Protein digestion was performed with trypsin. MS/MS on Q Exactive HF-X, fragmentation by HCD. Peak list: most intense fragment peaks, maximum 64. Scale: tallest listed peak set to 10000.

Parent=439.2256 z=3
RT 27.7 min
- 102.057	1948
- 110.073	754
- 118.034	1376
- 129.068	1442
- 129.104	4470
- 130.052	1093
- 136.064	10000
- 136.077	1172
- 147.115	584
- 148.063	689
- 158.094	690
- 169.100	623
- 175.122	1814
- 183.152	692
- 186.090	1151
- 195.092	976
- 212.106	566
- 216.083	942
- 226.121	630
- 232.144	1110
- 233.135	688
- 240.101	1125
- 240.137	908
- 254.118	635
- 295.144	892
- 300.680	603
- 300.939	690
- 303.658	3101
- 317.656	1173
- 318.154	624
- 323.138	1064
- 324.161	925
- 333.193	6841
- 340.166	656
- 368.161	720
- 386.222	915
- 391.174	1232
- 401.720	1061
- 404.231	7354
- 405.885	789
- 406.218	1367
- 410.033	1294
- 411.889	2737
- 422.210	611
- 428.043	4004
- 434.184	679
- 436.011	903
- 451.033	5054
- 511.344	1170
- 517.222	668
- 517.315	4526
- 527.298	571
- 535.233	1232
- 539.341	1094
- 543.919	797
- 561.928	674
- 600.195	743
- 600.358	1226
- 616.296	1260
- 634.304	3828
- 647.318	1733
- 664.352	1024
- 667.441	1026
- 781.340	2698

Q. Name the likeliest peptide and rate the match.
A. EQGHTVM[Oxidation]IATGR
Estimated probability: 99%

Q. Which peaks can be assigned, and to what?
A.
ion	m/z
a1	102.057
immonium H	110.073
y1-NH3	158.094
y1	175.122
y2	232.144
b2-H2O	240.101
b6-H2O 2+	317.656
y3	333.193
y4-H2O	386.222
b7-H2O 2+	391.174
y4	404.231
b4-H2O	434.184
y5	517.315
b5-H2O	535.233
y6-CH4SO	600.358
b6-H2O	634.304
y6	664.352
b7-H2O	781.340

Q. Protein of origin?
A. 5-amino-6-ribitylamino-2,4(1H, 3H)-pyrimidinedione 5'-phosphate phosphatase (Promiscuous) (ribZC, A0A1D2KYN2, Brochothrix thermosphacta), residues 34 to 45.

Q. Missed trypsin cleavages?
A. No missed cleavages.

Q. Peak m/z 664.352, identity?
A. The peak at m/z 664.352 comes from y6, that is, the last 6 residues (MIATGR), charge 1+.